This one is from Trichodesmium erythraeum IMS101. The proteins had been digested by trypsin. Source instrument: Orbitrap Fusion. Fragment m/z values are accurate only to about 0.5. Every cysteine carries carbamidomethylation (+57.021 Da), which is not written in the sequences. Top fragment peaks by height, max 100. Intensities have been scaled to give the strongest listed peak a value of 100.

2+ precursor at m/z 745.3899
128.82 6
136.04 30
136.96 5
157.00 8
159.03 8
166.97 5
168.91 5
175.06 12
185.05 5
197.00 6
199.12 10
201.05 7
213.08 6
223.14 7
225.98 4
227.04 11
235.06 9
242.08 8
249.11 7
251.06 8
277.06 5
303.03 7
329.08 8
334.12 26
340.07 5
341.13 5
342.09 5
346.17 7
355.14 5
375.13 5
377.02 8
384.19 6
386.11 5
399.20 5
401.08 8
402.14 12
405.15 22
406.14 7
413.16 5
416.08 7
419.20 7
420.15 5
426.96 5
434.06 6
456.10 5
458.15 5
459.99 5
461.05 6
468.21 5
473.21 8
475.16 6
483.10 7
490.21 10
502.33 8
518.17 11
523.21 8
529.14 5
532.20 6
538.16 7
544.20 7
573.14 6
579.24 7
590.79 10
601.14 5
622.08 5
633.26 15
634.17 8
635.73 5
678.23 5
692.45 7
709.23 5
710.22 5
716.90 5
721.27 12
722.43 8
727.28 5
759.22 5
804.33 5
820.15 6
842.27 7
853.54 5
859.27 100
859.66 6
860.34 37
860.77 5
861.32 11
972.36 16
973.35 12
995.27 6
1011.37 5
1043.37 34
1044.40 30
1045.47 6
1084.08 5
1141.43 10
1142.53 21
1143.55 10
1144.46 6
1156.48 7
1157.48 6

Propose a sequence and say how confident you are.
IGYIALPETMPER
Estimated confidence: firm, 99%

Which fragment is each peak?
175.06 y1 +R
401.08 y3 +PE
532.20 y4 +M
633.26 y5 +T
859.27 y7 +PE
972.36 y8 +L
1043.37 y9 +A
1156.48 y10 +I
334.12 b3 +IGY
518.17 b5 +IA
157.00 y1-H2O
842.27 y7-NH3
710.22 b7-H2O
419.20 a4
490.21 a5
136.04 imm Y
634.17 y5+i
973.35 y8+i
1157.48 y10+i

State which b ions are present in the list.
b3 and b5.

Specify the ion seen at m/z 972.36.
The ion y8 accounts for m/z 972.36: the last 8 residues (LPETMPER), charge 1+.

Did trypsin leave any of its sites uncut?
No, none.